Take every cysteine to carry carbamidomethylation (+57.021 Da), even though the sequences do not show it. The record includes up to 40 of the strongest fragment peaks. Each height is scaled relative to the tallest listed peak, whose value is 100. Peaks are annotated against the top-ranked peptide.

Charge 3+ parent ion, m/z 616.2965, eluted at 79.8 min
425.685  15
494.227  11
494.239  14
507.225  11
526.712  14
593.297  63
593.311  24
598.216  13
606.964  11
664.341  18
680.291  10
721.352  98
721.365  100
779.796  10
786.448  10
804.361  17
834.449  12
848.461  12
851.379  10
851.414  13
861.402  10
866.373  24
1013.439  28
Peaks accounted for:
494.239,y_3 +W(+31.99)TR
593.311,y_4 +V
664.341,y_5 +A
721.365,y_6 +G
834.449,y_7 +L
425.685,b_7++
1013.439,b_8 +Y
507.225,b_8++
Candidates:
1) FDDKWTGYLGAVW(+31.99)TR | about even
Observed mass: 1845.868 Da

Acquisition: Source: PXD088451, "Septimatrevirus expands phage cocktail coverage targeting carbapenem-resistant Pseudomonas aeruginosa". Septimatrevirus and Pbunavirus phages were isolated and characterized for host range against carbapenem-resistant Pseudomonas aeruginosa, cytotoxicity and cocktail stability. Proteomics was used to characterize a purified phage preparation (virion proteins); a single run is deposited. Digestion of the proteins employed trypsin. The measurements were made on timsTOF HT.